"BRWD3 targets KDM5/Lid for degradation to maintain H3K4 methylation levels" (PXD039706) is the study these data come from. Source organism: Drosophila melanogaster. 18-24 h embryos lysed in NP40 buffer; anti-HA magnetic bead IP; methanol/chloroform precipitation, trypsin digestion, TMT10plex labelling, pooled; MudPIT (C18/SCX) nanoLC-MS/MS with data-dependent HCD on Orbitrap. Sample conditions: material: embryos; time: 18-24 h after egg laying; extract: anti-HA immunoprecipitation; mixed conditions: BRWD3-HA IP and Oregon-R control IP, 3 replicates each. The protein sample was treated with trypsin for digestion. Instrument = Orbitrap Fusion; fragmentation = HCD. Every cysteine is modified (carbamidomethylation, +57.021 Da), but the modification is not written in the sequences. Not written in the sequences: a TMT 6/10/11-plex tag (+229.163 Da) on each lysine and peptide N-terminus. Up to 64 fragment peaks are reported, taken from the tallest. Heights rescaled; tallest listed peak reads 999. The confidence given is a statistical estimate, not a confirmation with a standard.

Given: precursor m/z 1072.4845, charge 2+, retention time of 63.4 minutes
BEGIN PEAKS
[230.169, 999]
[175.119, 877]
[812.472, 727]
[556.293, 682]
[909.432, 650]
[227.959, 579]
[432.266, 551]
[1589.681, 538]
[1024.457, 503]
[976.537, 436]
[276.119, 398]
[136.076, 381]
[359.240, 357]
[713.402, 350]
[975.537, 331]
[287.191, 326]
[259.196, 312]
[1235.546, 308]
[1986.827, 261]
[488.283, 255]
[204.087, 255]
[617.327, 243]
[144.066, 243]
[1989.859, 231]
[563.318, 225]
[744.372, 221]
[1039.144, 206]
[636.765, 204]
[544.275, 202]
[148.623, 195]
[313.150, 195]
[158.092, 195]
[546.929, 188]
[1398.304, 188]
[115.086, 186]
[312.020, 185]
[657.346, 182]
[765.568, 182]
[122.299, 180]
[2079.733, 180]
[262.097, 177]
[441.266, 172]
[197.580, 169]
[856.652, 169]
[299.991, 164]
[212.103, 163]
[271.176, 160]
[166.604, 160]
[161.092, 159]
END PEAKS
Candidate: GPGDTSNFDDYEEEALR
Assignment confidence: 99%
Modified residues: only the fixed ones
Precursor mass error: -0.0 ppm
Cleavages seen: 11 of 16
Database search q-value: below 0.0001
From protein: cAMP-dependent protein kinase catalytic subunit 1 (Pka-C1, P12370)
Taxon: Drosophila melanogaster
Neutral mass: 2142.954 Da
Order taken from the database: P2-G3, N7-D9, Y11-E12, A15-L16
Annotation: 230.169 = whole tag | 175.119 = y1 | 556.293 = b4 | 909.432 = y7 | 1024.457 = y8 | 136.076 = imm. Y | 359.240 = y3 | 287.191 = b1 | 259.196 = a1 | 1235.546 = b10 | 488.283 = y4 | 617.327 = y5 | 744.372 = b6 | 158.092 = y1-NH3 | 657.346 = b5 | 441.266 = b3 | 271.176 = y2-NH3